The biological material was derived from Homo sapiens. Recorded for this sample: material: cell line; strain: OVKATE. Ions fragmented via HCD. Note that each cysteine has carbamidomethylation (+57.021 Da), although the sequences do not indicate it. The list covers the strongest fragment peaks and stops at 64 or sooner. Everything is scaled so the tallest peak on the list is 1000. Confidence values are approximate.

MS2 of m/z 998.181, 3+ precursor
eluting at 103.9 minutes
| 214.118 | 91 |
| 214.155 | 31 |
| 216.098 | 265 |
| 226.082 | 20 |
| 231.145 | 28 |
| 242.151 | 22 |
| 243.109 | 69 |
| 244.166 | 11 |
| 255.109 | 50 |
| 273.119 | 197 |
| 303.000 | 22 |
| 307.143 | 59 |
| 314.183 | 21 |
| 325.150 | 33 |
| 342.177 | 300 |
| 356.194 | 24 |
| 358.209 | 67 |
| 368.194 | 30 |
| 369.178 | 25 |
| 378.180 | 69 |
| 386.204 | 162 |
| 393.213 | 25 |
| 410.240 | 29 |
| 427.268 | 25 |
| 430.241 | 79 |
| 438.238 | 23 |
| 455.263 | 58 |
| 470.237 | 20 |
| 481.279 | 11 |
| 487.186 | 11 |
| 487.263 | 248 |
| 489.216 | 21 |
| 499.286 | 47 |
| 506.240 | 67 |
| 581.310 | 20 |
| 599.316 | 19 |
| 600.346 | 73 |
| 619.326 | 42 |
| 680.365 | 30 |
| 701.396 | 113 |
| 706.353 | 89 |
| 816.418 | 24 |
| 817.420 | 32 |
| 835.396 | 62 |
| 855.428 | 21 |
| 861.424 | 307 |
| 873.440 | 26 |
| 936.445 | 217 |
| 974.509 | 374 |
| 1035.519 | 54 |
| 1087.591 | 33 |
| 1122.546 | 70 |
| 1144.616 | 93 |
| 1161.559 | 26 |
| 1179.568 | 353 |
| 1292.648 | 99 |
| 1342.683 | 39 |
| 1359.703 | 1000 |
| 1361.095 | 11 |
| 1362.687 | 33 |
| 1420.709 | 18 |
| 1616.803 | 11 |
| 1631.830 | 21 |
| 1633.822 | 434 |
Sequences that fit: {"EKKACN(+0.98)CLLLKVNQIGSVTESIQACK": 0.95}
Modified residues: deamidation on N6; Calculated monoisotopic mass: 2991.5191 Da; Intensity explained: 59%; Backbone bonds with an ion: 13 of 25; Organism: Homo sapiens; Order not shown by the fragments: E1-K11, V12-N13, C25-K26
Ions assigned:
| m/z | ion |
|---|---|
| 1359.703 | b11 |
| 1633.822 | y15 |
| 1179.568 | y11 |
| 342.177 | internal VNQ |
| 936.445 | y8 |
| 386.204 | internal QIGS |
| 1292.648 | y12 |
| 214.118 | internal VN |
| 706.353 | y6 |
| 1122.546 | y10 |
| 243.109 | internal NQ |
| 378.180 | y3 |
| 506.240 | y4 |
| 835.396 | y7 |
| 307.143 | y2 |
| 455.263 | internal VNQI |
| 1035.519 | y9 |
| 619.326 | y5 |
| 1342.683 | b11-NH3 |
| 817.420 | y15^2+ |
| 214.155 | internal QI-CO |
| 680.365 | b11^2+ |
| 1161.559 | y11-H2O |
| 356.194 | internal NQI |
| 242.151 | internal QI |
| 489.216 | y4-NH3 |
| 1420.709 | y13 |
| 1616.803 | y15-NH3 |